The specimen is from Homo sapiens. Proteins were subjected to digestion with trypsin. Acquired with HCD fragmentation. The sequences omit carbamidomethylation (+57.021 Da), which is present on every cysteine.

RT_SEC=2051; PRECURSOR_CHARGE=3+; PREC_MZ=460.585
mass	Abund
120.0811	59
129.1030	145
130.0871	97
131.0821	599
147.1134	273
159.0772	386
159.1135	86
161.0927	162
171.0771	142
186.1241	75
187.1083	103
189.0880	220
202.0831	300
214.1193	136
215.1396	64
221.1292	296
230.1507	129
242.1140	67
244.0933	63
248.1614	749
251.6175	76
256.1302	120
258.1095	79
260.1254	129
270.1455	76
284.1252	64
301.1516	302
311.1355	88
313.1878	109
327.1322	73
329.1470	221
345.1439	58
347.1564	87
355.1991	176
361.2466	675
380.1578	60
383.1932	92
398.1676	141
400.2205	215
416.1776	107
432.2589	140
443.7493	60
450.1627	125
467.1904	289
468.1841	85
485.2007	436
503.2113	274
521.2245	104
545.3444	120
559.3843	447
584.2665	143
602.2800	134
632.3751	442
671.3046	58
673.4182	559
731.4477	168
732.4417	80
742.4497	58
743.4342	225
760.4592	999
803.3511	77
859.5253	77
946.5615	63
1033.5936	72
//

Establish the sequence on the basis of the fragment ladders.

The precursor has m/z 460.585 and charge 3+, which gives a neutral mass of 1378.733 Da.

Series: y; read from: C-terminus; start: water plus a proton (19.018):
y1 147.1134: +128.0956 = K
y2 248.1614: +101.0480 = T
y3 361.2466: +113.0852 = L/I
y5 559.3843: +198.1377 = a mass that would fit V + V
y7 760.4592: +201.0749 = a mass that would fit N + S
y8 859.5253: +99.0661 = V
y9 946.5615: +87.0362 = S
y10 1033.5936: +87.0321 = S
Spacing between the final y ion and MH+: 346.15 = unidentified residues

The b series is read from the N-terminus and starts from a proton (1.007):
b2 159.0772: +158.0699 = a mass that would fit A + S, or G + T
b3 260.1254: +101.0482 = T
b4 347.1564: +87.0310 = S
b6 521.2245: +174.0681 = a mass that would fit S + S

Result: [gap 158.0699]TSSSV[gap 201.0749][gap 198.1377]LTK, incomplete where a mass is shown. L stands for leucine or isoleucine, which have the same mass.

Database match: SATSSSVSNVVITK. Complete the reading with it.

158.0699 = SA (calculated 158.069)
201.0749 = SN (calculated 201.075)
198.1377 = VV (calculated 198.137)
Its calculated mass is 1378.730 Da, and the precursor gives 1378.733.

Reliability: 99%
Peaks accounted for:
ion	m/z
y1-H2O	129.1030
y1-NH3	130.0871
a2	131.0821
y1	147.1134
b2	159.0772
int SV-CO	159.1135
int NV-CO	186.1241
int SV	187.1083
int SN	202.0831
int NV	214.1193
int IT	215.1396
y2-H2O	230.1507
b3-H2O	242.1140
y2	248.1614
b3	260.1254
int VSN	301.1516
int NVV	313.1878
b4-H2O	329.1470
b4	347.1564
y3	361.2466
int VSNV	400.2205
b5-H2O	416.1776
b6-H2O	503.2113
b6	521.2245
y5	559.3843
b7-H2O	602.2800
y7-H2O	742.4497
y7-NH3	743.4342
y7	760.4592
b9-H2O	803.3511
y8	859.5253
y9	946.5615
y10	1033.5936
Further peaks fit a co-eluting peptide: TSVSLAVSR (2+), giving b2 189.0880, y4 432.2589, y5 545.3444, y6 632.3751, y7 731.4477